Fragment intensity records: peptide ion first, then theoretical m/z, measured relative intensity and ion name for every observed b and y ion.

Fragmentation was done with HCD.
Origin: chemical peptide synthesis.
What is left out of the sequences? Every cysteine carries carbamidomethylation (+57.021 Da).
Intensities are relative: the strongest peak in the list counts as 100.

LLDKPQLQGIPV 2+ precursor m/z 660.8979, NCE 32
215.14	100	y2
227.18	3	b2
342.20	2	b3
497.29	2	b9^2+
695.41	3	b6
808.49	4	b7
936.55	2	b8
993.57	14	b9
1106.66	17	b10

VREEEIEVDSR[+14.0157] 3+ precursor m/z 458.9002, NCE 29
189.13	7	y1
245.63	4	y4^2+
256.18	3	b2
257.63	2	b4^2+
276.17	62	y2
322.16	5	b5^2+
385.22	2	b3
391.19	43	y3
490.26	40	y4
514.26	15	b4
619.30	44	y5
643.30	100	b5
732.39	4	y6
756.39	29	b6
885.43	23	b7

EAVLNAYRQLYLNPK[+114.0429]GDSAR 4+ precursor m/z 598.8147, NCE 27
175.12	2	y1
201.09	11	b2
282.15	12	y7^3+
300.16	4	b3
333.19	5	y3
374.19	1	y6^2+
422.72	100	y7^2+
448.22	3	y4
479.74	21	y8^2+
505.24	37	y5
523.27	2	b9^2+
536.28	5	y9^2+
544.63	3	y13^3+
579.82	2	b10^2+
598.98	10	y14^3+
617.81	9	y10^2+
622.66	27	y15^3+
660.67	48	y16^3+
661.35	28	b11^2+
674.35	5	y11^2+
687.36	3	b17^3+
698.37	31	y17^3+
731.39	11	y18^3+
738.38	2	y12^2+
747.37	6	y6
755.07	2	y19^3+
844.43	32	y7
897.97	1	y14^2+
933.48	2	y15^2+
958.47	11	y8
990.51	3	y16^2+
1071.55	2	y9
1158.63	1	b10

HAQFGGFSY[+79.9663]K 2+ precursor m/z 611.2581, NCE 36
147.11	57	y1
209.10	100	b2
337.16	7	b3
390.14	54	y2
477.17	54	y3
624.24	15	y4
681.26	11	y5
738.29	40	y6
745.34	7	b7
832.37	5	b8
885.35	42	y7
1084.45	22	y9

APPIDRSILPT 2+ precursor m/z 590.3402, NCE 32
169.10	18	b2
217.12	62	y2
266.15	2	b3
330.20	4	y3
425.74	2	b8^2+
482.28	6	b9^2+
506.30	3	y9^2+
554.82	32	y10^2+
686.42	2	y6
737.39	2	b7
801.45	4	y7
850.48	12	b8
914.53	6	y8
963.56	47	b9
1011.58	100	y9

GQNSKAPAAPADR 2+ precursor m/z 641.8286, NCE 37
175.12	17	y1
186.09	17	b2
300.13	7	b3
349.19	3	y7^2+
387.16	7	b4
448.75	2	y9^2+
458.24	14	y4
515.26	2	b5
529.27	5	y5
549.29	2	y11^2+
586.29	14	b6
600.31	5	y6
697.36	100	y7
768.40	55	y8
825.42	1	b9
896.49	13	y9
983.53	10	y10
1097.57	9	y11

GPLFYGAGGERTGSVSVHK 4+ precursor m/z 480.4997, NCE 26
147.11	7	y1
155.08	25	b2
268.17	14	b3
284.17	6	y2
383.24	2	y3
386.21	2	y11^3+
405.21	14	y12^3+
415.23	9	b4
428.89	7	y13^3+
447.90	5	y14^3+
470.27	15	y4
502.25	15	y15^3+
550.30	7	y10^2+
551.28	6	y16^3+
578.30	7	b5
578.81	19	y11^2+
607.32	100	y12^2+
632.31	1	b13^2+
635.32	18	b6
642.84	23	y13^2+
671.35	86	y14^2+
675.83	4	b14^2+
706.36	2	b7
725.36	2	b15^2+
752.88	31	y15^2+
826.41	4	y16^2+

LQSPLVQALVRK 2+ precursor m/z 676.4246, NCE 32
147.11	6	y1
242.15	70	b2
303.21	9	y2
329.18	31	b3
402.28	7	y3
407.27	4	y7^2+
426.23	2	b4
463.81	3	y8^2+
512.34	56	y9^2+
515.37	9	y4
539.32	2	b5
555.85	50	y10^2+
586.40	21	y5
619.88	6	y11^2+
638.39	2	b6
714.46	46	y6
813.53	36	y7
926.61	13	y8
1023.67	83	y9
1110.70	100	y10
1238.76	2	y11

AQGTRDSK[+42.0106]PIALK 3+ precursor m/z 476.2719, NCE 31
147.11	12	y1
200.10	12	b2
260.20	10	y2
271.19	4	y5^2+
331.23	11	y3
444.32	2	y4
541.37	21	y5
585.85	4	y10^2+
614.36	100	y11^2+
629.30	2	b6
678.39	9	y12^2+
716.33	1	b7
798.51	1	y7
886.44	2	b8
913.54	1	y8

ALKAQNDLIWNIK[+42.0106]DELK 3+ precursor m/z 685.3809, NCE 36
147.11	27	y1
185.13	15	b2
260.20	24	y2
313.22	8	b3
371.20	15	b7^2+
384.26	17	b4
389.24	15	y3
394.23	5	y6^2+
427.74	1	b8^2+
504.27	47	y4
512.32	14	b5
544.29	2	y8^2+
577.32	2	b10^2+
626.36	9	b6
634.34	1	b11^2+
674.37	100	y5
741.39	81	b7
787.46	57	y6
854.47	55	b8
901.50	80	y7
967.56	27	b9
1087.58	78	y8
1153.64	1	b10
1200.66	13	y9
1267.68	2	b11

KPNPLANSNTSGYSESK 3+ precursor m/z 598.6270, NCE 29
147.11	6	y1
226.15	11	b2
234.14	31	y2
275.67	5	b5^2+
307.15	1	y5^2+
340.20	8	b3
363.19	7	y3
368.21	6	b7^2+
379.17	3	y7^2+
411.73	12	b8^2+
429.70	5	y8^2+
437.25	11	b4
450.22	31	y4
468.75	2	b9^2+
519.27	27	b10^2+
550.33	22	b5
613.28	25	y5
621.37	51	b6
670.30	93	y6
735.41	45	b7
757.34	100	y7
822.45	26	b8
858.38	53	y8
936.49	28	b9
972.43	16	y9
1059.46	6	y10

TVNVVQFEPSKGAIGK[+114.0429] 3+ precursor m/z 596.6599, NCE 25
201.12	52	b2
261.16	15	y1
315.17	27	b3
318.18	36	y2
414.23	17	b4
431.26	8	y3
436.25	19	y8^2+
513.30	5	b5
559.32	5	y5
574.31	6	y10^2+
638.34	18	y11^2+
641.36	4	b6
679.36	4	b13^2+
687.41	2	y6
687.87	54	y12^2+
737.41	29	y13^2+
774.45	2	y7
788.43	4	b7
794.43	100	y14^2+
843.96	3	y15^2+
871.50	51	y8
917.47	1	b8
1000.54	12	y9
1147.61	18	y10
1275.67	7	y11
1357.71	2	b13
1374.74	2	y12